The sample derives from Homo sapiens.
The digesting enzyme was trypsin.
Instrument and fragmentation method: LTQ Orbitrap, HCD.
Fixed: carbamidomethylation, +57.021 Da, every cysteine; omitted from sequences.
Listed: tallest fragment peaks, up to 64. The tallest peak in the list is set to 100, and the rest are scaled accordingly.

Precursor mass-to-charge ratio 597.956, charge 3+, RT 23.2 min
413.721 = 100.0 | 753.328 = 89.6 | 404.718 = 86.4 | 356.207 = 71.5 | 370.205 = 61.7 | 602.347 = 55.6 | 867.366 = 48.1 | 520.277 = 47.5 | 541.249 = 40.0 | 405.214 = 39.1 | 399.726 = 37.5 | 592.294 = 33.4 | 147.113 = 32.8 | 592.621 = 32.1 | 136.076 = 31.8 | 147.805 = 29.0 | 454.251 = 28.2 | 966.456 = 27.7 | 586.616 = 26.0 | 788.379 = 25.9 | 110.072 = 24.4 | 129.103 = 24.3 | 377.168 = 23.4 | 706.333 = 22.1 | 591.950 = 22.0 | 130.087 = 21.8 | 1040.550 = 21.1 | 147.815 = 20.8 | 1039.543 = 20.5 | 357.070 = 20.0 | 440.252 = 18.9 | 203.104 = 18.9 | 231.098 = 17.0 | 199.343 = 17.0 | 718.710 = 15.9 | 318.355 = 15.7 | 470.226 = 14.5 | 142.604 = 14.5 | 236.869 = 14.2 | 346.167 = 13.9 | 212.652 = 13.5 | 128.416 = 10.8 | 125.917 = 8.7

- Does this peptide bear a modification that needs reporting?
  Yes, it is modified: deamidation on N11.

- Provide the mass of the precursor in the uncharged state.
  1790.846 Da, found by subtracting 1.00728 from the m/z and multiplying the difference by 3.

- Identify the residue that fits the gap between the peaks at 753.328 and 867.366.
  The match is asparagine (N): gap 114.038, residue mass 114.043.

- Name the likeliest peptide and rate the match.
  IRFANHSVNPN[+0.9840]CYAK 0.98

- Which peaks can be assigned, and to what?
  immonium H (110.07) | y1-H2O (129.10) | y1-NH3 (130.09) | immonium Y (136.08) | y1 (147.11) | b6(2+) (370.21) | y6(2+) (377.17) | b7-H2O(2+) (404.72) | b7(2+) (413.72) | b8-H2O(2+) (454.25) | b9(2+) (520.28) | y4 (541.25) | precursor-H2O(3+) (591.95) | b5 (602.35) | b12(2+) (706.33) | y6 (753.33) | y7 (867.37) | b9 (1039.54) | b9 M+1 (1040.55)

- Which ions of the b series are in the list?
  b5, b6, b7, b9 and b12.